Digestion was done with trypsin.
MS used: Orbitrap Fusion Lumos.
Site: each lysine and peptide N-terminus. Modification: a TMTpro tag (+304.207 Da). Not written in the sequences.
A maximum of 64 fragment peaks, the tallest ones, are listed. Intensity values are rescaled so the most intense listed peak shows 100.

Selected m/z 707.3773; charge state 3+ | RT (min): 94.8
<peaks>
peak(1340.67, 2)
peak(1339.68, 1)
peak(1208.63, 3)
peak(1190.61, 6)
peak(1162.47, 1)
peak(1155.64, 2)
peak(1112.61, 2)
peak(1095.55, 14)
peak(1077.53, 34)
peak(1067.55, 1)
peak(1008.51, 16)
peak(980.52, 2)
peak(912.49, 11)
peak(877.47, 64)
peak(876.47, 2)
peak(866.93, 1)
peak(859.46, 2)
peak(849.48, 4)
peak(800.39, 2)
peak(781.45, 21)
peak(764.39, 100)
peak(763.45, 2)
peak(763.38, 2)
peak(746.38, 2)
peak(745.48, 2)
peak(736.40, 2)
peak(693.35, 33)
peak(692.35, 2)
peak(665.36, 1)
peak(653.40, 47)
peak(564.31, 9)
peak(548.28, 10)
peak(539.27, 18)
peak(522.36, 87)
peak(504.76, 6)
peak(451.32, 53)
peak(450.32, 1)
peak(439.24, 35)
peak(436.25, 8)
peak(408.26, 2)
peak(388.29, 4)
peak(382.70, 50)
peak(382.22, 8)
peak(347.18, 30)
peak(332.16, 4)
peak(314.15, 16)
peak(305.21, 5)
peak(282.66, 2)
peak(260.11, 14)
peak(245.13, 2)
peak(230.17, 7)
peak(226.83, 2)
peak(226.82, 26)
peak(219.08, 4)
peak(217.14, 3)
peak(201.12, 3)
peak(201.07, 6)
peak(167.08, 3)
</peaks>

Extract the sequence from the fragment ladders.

At charge 3+, a precursor m/z of 707.3773 gives a neutral mass of 2119.110 Da.

Here is the y series, read from the C-terminus and starting from water plus a proton (19.018):
y1 451.32: +432.30 = K(+304.21)
y2 522.36: +71.04 = A
y3 653.40: +131.04 = M
y4 781.45: +128.05 = Q
y5 912.49: +131.04 = M
y7 1112.61: +200.12 = a gap that fits L/I + S, or T + V (order open)
Mass difference, last y ion to MH+: 1007.51 = an unresolved gap

b ions: N-terminus first, starting mass one proton (1.007):
b1 436.25: +435.24 = M with the terminal +304.21
b2 564.31: +128.06 = Q
b3 693.35: +129.04 = E
b4 764.39: +71.04 = A
b5 877.47: +113.08 = L/I
b6 1008.51: +131.04 = M
b7 1095.55: +87.04 = S
b8 1208.63: +113.08 = L/I
b9 1339.68: +131.05 = M

The peptide assignment is MQEALMSLMQMAK, for which the calculated mass is 2119.116 Da. The steps do not tell L from I, so the letters chosen there are not shown by the ladders.

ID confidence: firm, 99%
Ion assignments:
451.32	y1
522.36	y2
653.40	y3
781.45	y4
912.49	y5
1112.61	y7
436.25	b1
564.31	b2
693.35	b3
764.39	b4
877.47	b5
1008.51	b6
1095.55	b7
1208.63	b8
1339.68	b9
746.38	b4-18
859.46	b5-18
1077.53	b7-18
1190.61	b8-18
408.26	a1
665.36	a3
736.40	a4
849.48	a5
980.52	a6
1067.55	a7
201.07	internal-MS-18
201.12	internal-SL
217.14	internal-LM-28
219.08	internal-MS
245.13	internal-LM
260.11	internal-MQ
314.15	internal-LMS-18
332.16	internal-LMS
305.21	tag ion